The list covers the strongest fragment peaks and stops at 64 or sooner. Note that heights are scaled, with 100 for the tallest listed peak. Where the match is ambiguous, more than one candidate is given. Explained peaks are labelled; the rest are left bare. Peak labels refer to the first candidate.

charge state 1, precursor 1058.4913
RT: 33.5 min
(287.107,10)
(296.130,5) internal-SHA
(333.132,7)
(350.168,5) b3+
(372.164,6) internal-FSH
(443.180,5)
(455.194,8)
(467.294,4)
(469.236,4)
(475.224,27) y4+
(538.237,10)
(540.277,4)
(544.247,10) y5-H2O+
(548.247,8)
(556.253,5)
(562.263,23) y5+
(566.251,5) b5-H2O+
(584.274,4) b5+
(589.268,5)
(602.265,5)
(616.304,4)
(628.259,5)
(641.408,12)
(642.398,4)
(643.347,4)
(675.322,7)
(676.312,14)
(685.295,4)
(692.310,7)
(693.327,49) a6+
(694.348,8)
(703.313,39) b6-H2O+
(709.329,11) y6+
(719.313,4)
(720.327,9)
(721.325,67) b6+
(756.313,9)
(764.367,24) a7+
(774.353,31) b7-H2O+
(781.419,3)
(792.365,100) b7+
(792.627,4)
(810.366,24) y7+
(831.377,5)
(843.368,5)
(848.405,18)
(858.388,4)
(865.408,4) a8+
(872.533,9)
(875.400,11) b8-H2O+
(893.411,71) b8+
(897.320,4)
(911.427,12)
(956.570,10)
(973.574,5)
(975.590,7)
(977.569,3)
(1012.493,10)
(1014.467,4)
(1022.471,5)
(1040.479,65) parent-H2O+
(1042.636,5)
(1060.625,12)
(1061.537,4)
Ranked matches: {"TFTFSHATF": 0.99}
Mods: none
Theoretical neutral mass: 1057.4869 Da
Error: -2.7 ppm
Bonds covered: 7 of 8
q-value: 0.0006
Source protein: Zinc finger protein RFP (TRIM27, P14373)
Location: 458-466
Taxon: Homo sapiens
Residues whose order the peaks leave open: T1-F2

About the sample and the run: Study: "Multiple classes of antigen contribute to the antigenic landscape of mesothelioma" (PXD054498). Sample origin: Homo sapiens. Sample conditions: material: pleural effusion cells; clinical group: epithelioid malignant pleural mesothelioma; extract: HLA class I peptides (W6/32 immunoprecipitation). The peptides were analyzed without enzymatic digestion. Data were collected on Bruker Daltonics timsTOF series.